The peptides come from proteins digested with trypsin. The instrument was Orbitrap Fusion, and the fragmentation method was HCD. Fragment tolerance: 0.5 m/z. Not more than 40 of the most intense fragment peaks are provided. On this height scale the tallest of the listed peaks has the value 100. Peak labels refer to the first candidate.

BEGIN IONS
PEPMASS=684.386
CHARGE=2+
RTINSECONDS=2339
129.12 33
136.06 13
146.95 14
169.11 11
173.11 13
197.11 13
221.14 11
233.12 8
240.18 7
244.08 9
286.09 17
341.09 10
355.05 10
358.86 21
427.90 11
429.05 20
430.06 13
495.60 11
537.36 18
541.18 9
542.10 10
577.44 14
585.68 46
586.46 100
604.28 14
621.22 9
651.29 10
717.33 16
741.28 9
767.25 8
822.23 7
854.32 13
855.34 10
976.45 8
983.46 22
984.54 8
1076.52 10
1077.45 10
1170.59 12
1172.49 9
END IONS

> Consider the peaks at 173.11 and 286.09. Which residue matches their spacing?
The distance between the peaks is 112.98, which fits the residue mass of leucine or isoleucine (L/I), 113.08.

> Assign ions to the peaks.
604.28: y6+, 717.33: y7+ +L, 854.32: y8+ +H, 427.90: y8++, 983.46: y9+ +E, 173.11: b2+ +TA, 286.09: b3+ +L, 651.29: b6+ +VEH, 984.54: y9+ M+1

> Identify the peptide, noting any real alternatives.
- TALVEHLATVTGR (very strong, 99%)

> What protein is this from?
Midasin (XELAEV_18027277mg, A0A974HJW6), residues 378 to 390 (shared; other genes: 1).

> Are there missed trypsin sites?
Count: 0.

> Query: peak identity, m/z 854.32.
The identity of the m/z 854.32 peak is y8+: the last 8 residues (HLATVTGR), charge 1+.